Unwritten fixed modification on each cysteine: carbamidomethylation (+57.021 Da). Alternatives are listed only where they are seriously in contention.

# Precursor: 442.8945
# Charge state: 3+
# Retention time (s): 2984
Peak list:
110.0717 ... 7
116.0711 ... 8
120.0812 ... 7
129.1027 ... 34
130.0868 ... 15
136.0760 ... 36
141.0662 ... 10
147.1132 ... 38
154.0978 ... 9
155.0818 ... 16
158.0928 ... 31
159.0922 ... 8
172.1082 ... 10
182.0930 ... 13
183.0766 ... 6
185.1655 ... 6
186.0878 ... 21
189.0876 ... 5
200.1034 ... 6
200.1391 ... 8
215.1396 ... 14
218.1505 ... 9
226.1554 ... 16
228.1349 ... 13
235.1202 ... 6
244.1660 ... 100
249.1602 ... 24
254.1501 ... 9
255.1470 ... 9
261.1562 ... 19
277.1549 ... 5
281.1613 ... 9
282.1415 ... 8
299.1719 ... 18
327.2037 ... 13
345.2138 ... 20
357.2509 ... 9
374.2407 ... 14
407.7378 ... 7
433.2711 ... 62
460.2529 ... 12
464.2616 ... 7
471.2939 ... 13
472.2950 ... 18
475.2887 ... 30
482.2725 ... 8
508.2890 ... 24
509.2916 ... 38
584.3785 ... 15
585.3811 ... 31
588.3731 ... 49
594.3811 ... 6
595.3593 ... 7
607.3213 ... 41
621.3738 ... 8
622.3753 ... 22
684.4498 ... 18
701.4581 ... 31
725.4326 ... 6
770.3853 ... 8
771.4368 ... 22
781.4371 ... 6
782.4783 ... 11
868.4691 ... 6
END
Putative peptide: IEDTSWIHPTK
P(correct): 90%
Chemical formula: C60H91N15O19 | Theoretical neutral mass: 1325.6616 Da | Precursor error: +0.1 ppm | Share of listed intensity explained: 17% | Bond coverage: 6 of 10 | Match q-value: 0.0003 | Protein match: Alpha-glucosidase (susB, D8DXY7) | Protein positions: 301-311 | Precursor neutral mass: 1325.662 Da | Order not shown by the fragments: I1-T4, P9-T10
Explained peaks: 147.1132 y(1), 345.2138 y(3), 482.2725 y(4), 595.3593 y(5), 781.4371 y(6), 868.4691 y(7), 129.1027 y(1)-H2O, 130.0868 y(1)-NH3, 116.0711 y(2)-NH3 2+, 327.2037 y(3)-H2O, 464.2616 y(4)-H2O, 215.1396 a(2), 110.0717 imm H, 159.0922 imm W
Probable co-eluting peptide: NAIITIGGK, charge 2, m/z 443.77; its peaks: 186.0878 b(2), 261.1562 y(3), 299.1719 b(3), 374.2407 y(4), 475.2887 y(5), 588.3731 y(6), 701.4581 y(7)

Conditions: The sample was prepared from Segatella baroniae B14. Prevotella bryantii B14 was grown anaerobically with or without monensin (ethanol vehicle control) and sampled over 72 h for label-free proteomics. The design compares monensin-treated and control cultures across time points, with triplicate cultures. Conditions of this sample: strain: B14; material: cells; medium: M2-B. Enzyme: trypsin. Acquisition details: instrument Q Exactive HF, fragmentation HCD.